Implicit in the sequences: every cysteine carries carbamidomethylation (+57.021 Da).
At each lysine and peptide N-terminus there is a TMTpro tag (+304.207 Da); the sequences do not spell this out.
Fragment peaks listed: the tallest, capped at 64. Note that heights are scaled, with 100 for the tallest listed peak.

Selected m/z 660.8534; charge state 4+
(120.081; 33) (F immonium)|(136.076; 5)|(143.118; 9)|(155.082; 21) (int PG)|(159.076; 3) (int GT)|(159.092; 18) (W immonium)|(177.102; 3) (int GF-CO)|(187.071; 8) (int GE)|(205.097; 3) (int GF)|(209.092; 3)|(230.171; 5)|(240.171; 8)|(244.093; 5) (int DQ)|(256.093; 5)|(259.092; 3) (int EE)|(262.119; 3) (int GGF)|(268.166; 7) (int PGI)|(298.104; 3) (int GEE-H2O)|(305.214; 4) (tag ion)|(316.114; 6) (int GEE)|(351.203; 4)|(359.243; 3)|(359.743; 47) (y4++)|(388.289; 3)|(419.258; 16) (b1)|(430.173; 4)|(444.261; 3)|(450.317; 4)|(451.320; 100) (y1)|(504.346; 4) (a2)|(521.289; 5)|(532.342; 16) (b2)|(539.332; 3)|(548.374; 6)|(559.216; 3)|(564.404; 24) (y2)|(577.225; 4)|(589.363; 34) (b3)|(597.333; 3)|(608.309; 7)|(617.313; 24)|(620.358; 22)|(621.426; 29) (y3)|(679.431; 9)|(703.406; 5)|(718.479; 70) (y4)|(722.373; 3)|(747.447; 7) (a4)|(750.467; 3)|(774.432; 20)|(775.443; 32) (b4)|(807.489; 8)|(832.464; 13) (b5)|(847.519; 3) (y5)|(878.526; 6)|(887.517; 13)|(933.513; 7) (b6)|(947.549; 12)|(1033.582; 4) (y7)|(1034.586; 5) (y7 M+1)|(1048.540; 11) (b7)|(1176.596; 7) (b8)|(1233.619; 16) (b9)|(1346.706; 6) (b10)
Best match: NIGWGTDQGIGGFGEEPGIK
How sure: 99%
Formula: C106[13C]14H184N26[15N]4O36 | Bonds covered: 16 of 19 | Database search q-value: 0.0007 | Protein's organism: Mus musculus

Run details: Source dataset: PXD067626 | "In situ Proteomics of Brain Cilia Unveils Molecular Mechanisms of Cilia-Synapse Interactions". Sample origin: Mus musculus. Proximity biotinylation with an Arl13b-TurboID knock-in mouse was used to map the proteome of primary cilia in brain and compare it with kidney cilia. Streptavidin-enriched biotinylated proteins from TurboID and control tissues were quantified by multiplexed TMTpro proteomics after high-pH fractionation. Recorded for this sample: extract: streptavidin-enriched biotinylated proteins; fraction: fraction 7. The enzyme used for digestion was trypsin. Dissociation method: HCD.